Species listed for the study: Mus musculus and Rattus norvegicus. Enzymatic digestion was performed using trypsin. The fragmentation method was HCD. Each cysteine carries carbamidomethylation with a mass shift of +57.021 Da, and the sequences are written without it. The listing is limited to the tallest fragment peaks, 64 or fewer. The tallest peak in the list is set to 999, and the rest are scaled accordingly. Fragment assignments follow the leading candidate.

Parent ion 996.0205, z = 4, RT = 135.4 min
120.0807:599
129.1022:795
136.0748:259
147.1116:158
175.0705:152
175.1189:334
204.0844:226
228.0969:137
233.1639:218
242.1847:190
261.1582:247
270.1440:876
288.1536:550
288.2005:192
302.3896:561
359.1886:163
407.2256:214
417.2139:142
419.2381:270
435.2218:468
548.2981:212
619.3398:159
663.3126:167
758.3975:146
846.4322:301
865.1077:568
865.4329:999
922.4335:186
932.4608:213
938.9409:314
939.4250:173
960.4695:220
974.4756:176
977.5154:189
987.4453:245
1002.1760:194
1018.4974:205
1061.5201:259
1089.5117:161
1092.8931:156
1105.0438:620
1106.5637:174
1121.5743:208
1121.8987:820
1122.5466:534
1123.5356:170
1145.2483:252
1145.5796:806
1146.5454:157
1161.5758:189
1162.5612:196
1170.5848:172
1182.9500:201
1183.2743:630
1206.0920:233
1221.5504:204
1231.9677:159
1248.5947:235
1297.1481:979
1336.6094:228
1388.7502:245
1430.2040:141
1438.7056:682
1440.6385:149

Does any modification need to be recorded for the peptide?
No modifications to list.

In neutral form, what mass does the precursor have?
3980.053 Da. Working: subtract the proton mass 1.00728 from the m/z, then multiply by 4.

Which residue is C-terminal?
Residue: arginine (R).

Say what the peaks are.
120.0807 Imm-F, 175.0705 b2, 175.1189 y1, 233.1639 int(LF-CO), 242.1847 int(LK), 261.1582 int(LF), 270.1440 b3-H2O, 288.1536 b3, 359.1886 int(LASS), 407.2256 a4, 417.2139 b4-H2O, 419.2381 y3, 435.2218 b4, 548.2981 b5, 619.3398 b6, 663.3126 y5, 846.4322 b9-H2O, 865.1077 y23+++, 865.4329 y23+++ M+1, 922.4335 y7, 974.4756 y16++, 977.5154 b10, 1002.1760 y27+++, 1061.5201 y18++, 1105.0438 y19++, 1121.5743 y31+++, 1122.5466 y9, 1123.5356 y9 M+1, 1145.2483 y32+++, 1145.5796 y32+++ M+1, 1161.5758 y20++, 1182.9500 y33+++, 1183.2743 y33+++ M+1, 1221.5504 y10, 1231.9677 y34+++, 1248.5947 y22++, 1297.1481 y23++, 1336.6094 y11, 1388.7502 b14, 1430.2040 y26-NH3++, 1438.7056 y26++

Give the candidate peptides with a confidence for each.
SSLFLASSALKPSVPSSLSSSQEILKDVAEMKEDLMR (prob. 99%)

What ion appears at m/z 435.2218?
You are looking at b4 at m/z 435.2218, which corresponds to the first 4 residues (SSLF), charge 1+.

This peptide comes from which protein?
Ankyrin-3 (Ank3, O70511, Rattus norvegicus), residues 1878 to 1914; the same sequence is also encoded elsewhere (other genes: 1).

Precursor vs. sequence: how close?
Calculation gives m/z 996.0194, hence an error of +1.1 ppm.

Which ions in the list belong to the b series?
b2, b3, b4, b5, b6, b10 and b14.